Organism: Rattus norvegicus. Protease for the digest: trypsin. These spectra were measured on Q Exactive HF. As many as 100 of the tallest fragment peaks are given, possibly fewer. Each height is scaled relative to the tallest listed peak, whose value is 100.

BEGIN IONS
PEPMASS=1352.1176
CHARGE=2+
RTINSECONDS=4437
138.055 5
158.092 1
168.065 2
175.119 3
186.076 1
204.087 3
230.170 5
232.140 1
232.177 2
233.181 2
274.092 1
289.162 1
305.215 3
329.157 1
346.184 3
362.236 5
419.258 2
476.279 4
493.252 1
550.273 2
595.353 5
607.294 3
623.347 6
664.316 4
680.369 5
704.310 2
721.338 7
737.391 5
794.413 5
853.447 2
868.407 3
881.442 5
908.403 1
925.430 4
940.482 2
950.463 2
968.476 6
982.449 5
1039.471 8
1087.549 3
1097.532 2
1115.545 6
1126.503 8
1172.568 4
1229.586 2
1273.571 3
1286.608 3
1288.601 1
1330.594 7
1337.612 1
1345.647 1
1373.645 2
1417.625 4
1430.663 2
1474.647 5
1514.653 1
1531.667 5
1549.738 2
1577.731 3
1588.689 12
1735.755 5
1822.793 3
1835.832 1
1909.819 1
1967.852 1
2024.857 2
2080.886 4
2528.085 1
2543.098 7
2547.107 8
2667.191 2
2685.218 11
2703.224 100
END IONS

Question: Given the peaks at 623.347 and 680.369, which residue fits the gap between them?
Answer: Taking the difference yields 57.022, in agreement with glycine (G), residue mass 57.021.

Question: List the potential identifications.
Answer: {"[TMTpro]-GGGFGGGSSFGGGSGFSGGGFGGGGFGGGR": 0.99}

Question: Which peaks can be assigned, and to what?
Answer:
parent	2703.224
y20	1588.689
y14	1126.503
y13	1039.471
y16	1330.594
y9	721.338
b9	968.476
b4	623.347
b10	1115.545
b8	881.442
a4	595.353
b5	680.369
y19	1531.667
y12	982.449
b1	362.236
y21	1735.755
b6	737.391
b7	794.413
y18	1474.647
b3	476.279
y17	1417.625
y8	664.316
b11	1172.568
y26	2080.886
y11	925.430
y15	1273.571
y1	175.119
y7	607.294
y4	346.184
b16	1577.731
intact tag	305.215
a10	1087.549
b13	1286.608
y22	1822.793
y10	868.407
b2	419.258
b10-H2O	1097.532
b14	1373.645
b12	1229.586
y6	550.273
b15	1430.663
a8	853.447
a16	1549.738
b9-H2O	950.463
a9	940.482
y9-NH3	704.310
y23	1909.819
a14	1345.647
y11-NH3	908.403
y4-NH3	329.157
y1-NH3	158.092
y5	493.252
y3	289.162
b20	1835.832
y2	232.140
y19-NH3	1514.653

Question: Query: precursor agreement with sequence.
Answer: Using the theoretical m/z of 1352.1164, one obtains an error of +0.9 ppm.

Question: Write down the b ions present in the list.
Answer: b1, b2, b3, b4, b5, b6, b7, b8, b9, b10, b11, b12, b13, b14, b15, b16 and b20.

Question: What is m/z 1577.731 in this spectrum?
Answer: The peak at m/z 1577.731 is b16: the first 16 residues (GGGFGGGSSFGGGSGF), charge 1+.

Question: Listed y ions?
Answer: y1, y2, y3, y4, y5, y6, y7, y8, y9, y10, y11, y12, y13, y14, y15, y16, y17, y18, y19, y20, y21, y22, y23 and y26.